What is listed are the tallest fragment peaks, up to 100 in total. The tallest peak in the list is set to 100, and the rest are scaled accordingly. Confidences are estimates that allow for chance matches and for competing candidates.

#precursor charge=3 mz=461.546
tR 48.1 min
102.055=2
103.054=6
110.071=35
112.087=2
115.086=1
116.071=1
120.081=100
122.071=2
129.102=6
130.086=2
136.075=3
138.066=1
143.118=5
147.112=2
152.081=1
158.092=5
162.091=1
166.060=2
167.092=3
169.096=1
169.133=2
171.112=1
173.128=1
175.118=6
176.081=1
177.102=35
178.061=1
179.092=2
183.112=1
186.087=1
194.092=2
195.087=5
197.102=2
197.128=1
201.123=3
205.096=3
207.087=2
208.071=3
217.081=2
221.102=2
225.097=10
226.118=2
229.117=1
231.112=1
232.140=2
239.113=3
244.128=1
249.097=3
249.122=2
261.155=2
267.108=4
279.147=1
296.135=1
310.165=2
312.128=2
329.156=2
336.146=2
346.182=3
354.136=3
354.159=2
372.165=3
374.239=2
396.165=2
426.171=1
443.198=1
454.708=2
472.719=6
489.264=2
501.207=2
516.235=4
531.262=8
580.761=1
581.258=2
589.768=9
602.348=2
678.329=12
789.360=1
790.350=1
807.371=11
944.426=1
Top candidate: GFFSHEFANNGR
Estimated confidence: 99%
Mods: none
Molecular formula: C62H83N19O18
Share of listed intensity explained: 74%
Bond coverage: 9 of 11
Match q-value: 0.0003
Assigned peaks:
imm(F): 120.081
a2: 177.102
imm(H): 110.071
y6: 678.329
y7: 807.371
internal SH: 225.097
y10^2: 589.768
y5: 531.262
y1: 175.118
y8^2: 472.719
y1-NH3: 158.092
y9^2: 516.235
internal HE: 267.108
internal HE-CO: 239.113
internal FSH: 372.165
b2: 205.096
internal HE-H2O: 249.097
y3: 346.182
internal FSHE: 501.207
internal SH-CO: 197.102
y3-NH3: 329.156
y10-NH3^2: 581.258
internal SH-H2O: 207.087
imm(R-NH3): 112.087
imm(E): 102.055
y2: 232.140
y7-H2O: 789.360
y7-NH3: 790.350
y4-NH3: 443.198
y10-H2O^2: 580.761
y8: 944.426
internal AN: 186.087

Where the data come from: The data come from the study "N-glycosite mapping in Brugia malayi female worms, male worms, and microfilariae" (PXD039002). Species: Brugia malayi. Conditions of this sample: material: microfilariae; time: microfilariae; treatment: PNGase F deglycosylation in 18O water; extract: total tryptic peptides (no enrichment). Peptides were generated by digestion with trypsin. For these measurements the instrument was Q Exactive and fragmentation was done by HCD.